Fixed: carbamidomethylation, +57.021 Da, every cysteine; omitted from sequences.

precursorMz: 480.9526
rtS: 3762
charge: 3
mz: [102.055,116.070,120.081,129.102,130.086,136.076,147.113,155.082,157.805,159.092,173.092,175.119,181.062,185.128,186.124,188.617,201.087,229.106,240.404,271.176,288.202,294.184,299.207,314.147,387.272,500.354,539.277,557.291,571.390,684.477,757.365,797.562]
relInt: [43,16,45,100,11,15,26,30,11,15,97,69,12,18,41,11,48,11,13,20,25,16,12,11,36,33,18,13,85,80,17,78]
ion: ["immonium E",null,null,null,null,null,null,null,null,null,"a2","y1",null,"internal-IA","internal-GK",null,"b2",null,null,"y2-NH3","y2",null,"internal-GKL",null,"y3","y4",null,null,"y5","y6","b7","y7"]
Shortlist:
#1 AEEEGKLIALVIR	firm, 99%
Modified residues: none
Calculated monoisotopic mass: 1439.8348 Da
Explained intensity: 65%
Bonds covered: 8 of 12
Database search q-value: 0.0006
Measured neutral mass: 1439.836 Da
Order not shown by the fragments: A1-E2, E3-K6

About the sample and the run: The protease here was trypsin. For these measurements the instrument was Q Exactive and fragmentation was done by HCD.